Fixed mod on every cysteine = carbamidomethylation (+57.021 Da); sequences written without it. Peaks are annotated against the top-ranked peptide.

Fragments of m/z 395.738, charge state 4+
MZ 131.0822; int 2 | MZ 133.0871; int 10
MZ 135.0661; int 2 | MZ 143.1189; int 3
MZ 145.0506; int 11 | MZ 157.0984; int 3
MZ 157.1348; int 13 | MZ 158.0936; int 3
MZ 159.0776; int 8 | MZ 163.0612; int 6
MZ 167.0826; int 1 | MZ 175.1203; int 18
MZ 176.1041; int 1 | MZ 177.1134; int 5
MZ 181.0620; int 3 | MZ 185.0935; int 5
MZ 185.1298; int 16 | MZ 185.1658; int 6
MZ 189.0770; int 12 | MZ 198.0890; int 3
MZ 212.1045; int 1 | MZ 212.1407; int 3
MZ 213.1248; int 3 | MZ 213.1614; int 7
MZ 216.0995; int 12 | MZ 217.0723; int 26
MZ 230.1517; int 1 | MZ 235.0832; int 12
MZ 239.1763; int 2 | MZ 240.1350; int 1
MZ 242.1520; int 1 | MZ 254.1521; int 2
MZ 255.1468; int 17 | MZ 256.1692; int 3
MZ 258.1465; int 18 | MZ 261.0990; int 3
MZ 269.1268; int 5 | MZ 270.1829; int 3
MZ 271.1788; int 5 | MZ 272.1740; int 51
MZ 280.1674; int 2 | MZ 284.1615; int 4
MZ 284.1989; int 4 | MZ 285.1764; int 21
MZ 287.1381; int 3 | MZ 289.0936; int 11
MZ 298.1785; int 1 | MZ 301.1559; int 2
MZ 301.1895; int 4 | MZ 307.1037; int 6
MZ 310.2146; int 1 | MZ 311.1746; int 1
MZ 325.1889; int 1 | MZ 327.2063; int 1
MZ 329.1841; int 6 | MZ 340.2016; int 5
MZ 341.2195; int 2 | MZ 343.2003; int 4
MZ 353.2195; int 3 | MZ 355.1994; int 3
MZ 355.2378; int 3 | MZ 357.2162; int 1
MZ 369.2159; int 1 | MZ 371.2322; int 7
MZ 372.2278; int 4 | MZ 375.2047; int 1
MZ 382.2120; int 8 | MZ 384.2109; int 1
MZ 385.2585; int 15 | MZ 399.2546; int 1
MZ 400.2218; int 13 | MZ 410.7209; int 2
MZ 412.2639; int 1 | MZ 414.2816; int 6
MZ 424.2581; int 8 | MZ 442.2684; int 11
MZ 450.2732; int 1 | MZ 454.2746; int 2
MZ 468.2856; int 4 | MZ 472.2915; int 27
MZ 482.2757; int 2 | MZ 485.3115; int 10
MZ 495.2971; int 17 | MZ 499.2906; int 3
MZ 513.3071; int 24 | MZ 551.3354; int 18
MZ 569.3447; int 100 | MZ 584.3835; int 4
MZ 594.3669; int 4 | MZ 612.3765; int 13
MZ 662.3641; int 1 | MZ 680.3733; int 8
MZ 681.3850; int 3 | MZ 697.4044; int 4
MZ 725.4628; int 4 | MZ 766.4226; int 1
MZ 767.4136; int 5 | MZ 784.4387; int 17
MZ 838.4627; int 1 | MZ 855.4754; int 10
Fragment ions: 175.1203 [y(1)+ +R], 272.1740 [y(2)+ +P], 385.2585 [y(3)+ +I], 472.2915 [y(4)+ +S], 569.3447 [y(5)+ +P], 285.1764 [y(5)++], 697.4044 [y(6)+ +Q], 784.4387 [y(7)+ +S], 855.4754 [y(8)+ +A], 159.0776 [b(2)+ +TG], 258.1465 [b(3)+ +V], 371.2322 [b(4)+ +L], 442.2684 [b(5)+ +A], 513.3071 [b(6)+ +A], 612.3765 [b(7)+ +V], 725.4628 [b(8)+ +L], 158.0936 [y(1)-NH3+], 255.1468 [y(2)-NH3+], 551.3354 [y(5)-H2O+], 680.3733 [y(6)-NH3+], 340.2016 [y(6)-H2O++], 766.4226 [y(7)-H2O+], 767.4136 [y(7)-NH3+], 384.2109 [y(7)-NH3++], 240.1350 [b(3)-H2O+], 353.2195 [b(4)-H2O+], 424.2581 [b(5)-H2O+], 495.2971 [b(6)-H2O+], 594.3669 [b(7)-H2O+], 131.0822 [a(2)+], 230.1517 [a(3)+], 485.3115 [a(6)+], 584.3835 [a(7)+], 157.0984 [internal GV], 157.1348 [internal LA-CO], 167.0826 [internal PS-H2O], 185.0935 [internal PS], 185.1298 [internal LA], 185.1658 [internal VL-CO], 198.0890 [internal SQ-H2O], 213.1614 [internal VL], 216.0995 [internal SQ], 242.1520 [internal AAV], 256.1692 [internal LAA], 269.1268 [internal ASQ-H2O], 270.1829 [internal GVL], 280.1674 [internal PSI-H2O], 284.1989 [internal VLA], 287.1381 [internal ASQ], 298.1785 [internal PSI], 341.2195 [internal GVLA], 355.2378 [internal VLAA], 400.2218 [internal LASQ]
Suggested sequence: TGVLAAVLASQPSIPR
Estimated confidence: confident
Mods: none
Chemical formula: C70H122N20O21
From protein: RalBP1-associated Eps domain-containing protein 1 (REPS1, Q96D71)
Residues: 724-739
Observed mass: 1578.923 Da
Residues whose order the peaks leave open: T1-G2

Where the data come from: Sample from Homo sapiens. The digestion used trypsin. Frag. method: HCD.